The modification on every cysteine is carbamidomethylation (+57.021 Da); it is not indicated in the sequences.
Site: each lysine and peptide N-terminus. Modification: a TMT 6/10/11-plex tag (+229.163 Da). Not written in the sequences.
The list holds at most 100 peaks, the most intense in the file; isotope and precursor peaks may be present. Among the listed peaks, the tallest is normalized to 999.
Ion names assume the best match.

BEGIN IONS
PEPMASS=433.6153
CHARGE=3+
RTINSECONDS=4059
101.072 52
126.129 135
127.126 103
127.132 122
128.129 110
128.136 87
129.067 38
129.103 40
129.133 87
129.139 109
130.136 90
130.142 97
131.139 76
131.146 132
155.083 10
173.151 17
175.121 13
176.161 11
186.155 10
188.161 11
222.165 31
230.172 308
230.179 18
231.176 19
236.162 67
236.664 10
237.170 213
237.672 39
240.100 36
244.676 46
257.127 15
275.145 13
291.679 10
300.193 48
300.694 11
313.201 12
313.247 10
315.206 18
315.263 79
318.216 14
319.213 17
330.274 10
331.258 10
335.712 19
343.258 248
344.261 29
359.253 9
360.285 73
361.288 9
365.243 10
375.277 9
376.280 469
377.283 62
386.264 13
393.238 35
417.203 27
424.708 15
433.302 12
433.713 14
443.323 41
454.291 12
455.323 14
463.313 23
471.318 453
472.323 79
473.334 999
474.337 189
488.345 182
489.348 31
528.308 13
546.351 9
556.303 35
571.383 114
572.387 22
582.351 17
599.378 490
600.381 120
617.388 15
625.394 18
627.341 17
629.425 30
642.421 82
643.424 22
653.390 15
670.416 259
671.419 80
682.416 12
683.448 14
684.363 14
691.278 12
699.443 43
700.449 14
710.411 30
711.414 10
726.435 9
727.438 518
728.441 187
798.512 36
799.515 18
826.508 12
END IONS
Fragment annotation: 101.072: imm. Q, 126.129: reporter ion, 127.126: reporter ion, 127.132: reporter ion, 128.129: reporter ion, 128.136: reporter ion, 129.067: internal AG, 129.133: reporter ion, 129.139: reporter ion, 130.136: reporter ion, 130.142: reporter ion, 131.139: reporter ion, 131.146: reporter ion, 230.172: tag ion, 231.176: tag ion isotope, 237.170: y2 2+, 237.672: y2 2+ isotope, 257.127: internal QQ, 315.263: a1, 343.258: b1, 344.261: b1 isotope, 359.253: y1-NH3, 376.280: y1, 377.283: y1 isotope, 443.323: a2, 454.291: b2-NH3, 455.323: y2-H2O, 471.318: b2, 472.323: b2 isotope, 473.334: y2, 474.337: y2 isotope, 571.383: a3, 572.387: a3 isotope, 582.351: b3-NH3, 599.378: b3, 600.381: b3 isotope, 629.425: y4, 642.421: a4, 643.424: a4 isotope, 653.390: b4-NH3, 670.416: b4, 671.419: b4 isotope, 699.443: a5, 700.449: a5 isotope, 710.411: b5-NH3, 711.414: b5-NH3 isotope, 727.438: b5, 728.441: b5 isotope, 798.512: a6, 799.515: a6 isotope, 826.508: b6
Matches:
* LQQAGVPK (prob. 99%)
Chemical formula: C53[13C]8H105N13[15N]2O15 | Intensity explained: 85% | Backbone bonds with an ion: 7 of 7 | Residues whose order the peaks leave open: none

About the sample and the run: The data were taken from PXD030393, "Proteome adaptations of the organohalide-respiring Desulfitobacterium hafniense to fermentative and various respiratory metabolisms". Origin (species): Desulfitobacterium hafniense DCB-2. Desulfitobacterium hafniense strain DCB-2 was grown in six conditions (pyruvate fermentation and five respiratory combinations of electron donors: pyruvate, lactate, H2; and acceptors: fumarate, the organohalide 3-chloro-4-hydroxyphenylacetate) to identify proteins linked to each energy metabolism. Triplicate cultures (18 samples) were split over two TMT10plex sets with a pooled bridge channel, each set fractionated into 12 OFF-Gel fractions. The peptides come from proteins digested with trypsin. Setup: Orbitrap Fusion Lumos, HCD.